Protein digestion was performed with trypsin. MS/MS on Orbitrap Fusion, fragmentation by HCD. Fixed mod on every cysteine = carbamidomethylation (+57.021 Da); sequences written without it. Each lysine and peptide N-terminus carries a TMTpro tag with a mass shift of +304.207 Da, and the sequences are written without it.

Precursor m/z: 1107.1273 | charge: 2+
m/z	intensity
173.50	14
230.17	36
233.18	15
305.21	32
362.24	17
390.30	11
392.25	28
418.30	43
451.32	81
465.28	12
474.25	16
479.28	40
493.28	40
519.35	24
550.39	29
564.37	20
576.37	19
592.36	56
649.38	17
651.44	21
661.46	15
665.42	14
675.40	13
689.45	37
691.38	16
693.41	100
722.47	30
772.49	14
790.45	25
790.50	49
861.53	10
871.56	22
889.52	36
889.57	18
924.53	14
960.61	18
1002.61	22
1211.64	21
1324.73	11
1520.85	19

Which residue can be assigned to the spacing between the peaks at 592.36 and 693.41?
The observed gap, 101.05, agrees with the residue mass of threonine (T), 101.05.

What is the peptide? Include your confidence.
- SSLTPVLGTESDATVK (0.99)

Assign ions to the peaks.
693.41 [b4], 451.32 [y1], 592.36 [b3], 479.28 [b2], 305.21 [whole tag], 722.47 [y4], 550.39 [y2], 392.25 [b1], 1002.61 [b7], 1211.64 [y9], 651.44 [y3], 564.37 [a3], 1520.85 [y12], 665.42 [a4], 924.53 [y6], 675.40 [b4-H2O], 1324.73 [y10]

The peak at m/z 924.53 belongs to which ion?
Ion y6 is the peak at m/z 924.53: the last 6 residues (SDATVK), charge 1+.

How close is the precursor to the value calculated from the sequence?
Using the theoretical m/z of 1107.1297, one obtains an error of -2.1 ppm.

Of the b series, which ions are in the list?
b1, b2, b3, b4 and b7.

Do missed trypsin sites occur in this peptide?
None present.